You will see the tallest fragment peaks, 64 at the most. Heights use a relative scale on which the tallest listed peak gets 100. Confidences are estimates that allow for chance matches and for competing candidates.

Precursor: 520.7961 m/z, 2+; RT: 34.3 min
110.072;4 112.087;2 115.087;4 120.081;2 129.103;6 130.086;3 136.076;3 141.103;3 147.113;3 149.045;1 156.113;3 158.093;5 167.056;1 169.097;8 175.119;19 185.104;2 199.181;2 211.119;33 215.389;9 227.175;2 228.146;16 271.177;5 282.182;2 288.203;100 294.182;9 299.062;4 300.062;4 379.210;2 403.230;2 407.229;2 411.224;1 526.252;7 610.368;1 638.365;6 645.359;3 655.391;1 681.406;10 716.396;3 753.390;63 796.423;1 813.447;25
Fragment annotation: H immonium (110.072) | R-NH3 immonium (112.087) | y1-NH3 (158.093) | y1 (175.119) | b2-NH3 (211.119) | b2 (228.146) | y2-NH3 (271.177) | y2 (288.203) | y7++ (407.229) | internal PGPHH (526.252) | y6 (716.396) | b7 (753.390) | y7-NH3 (796.423) | y7 (813.447)
Suggested sequence: ARPGPHHLR
Match confidence: 0.60
Other candidates: none of these 0.40
Measured neutral mass: 1039.578 Da

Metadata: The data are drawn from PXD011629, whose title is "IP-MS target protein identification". Recorded for this sample: material: SDS-PAGE gel band of immunoprecipitate; treatment: immunoprecipitation with monoclonal antibody; extract: antibody pull-down, in-gel digest. The digestion used trypsin. Acquired with HCD fragmentation.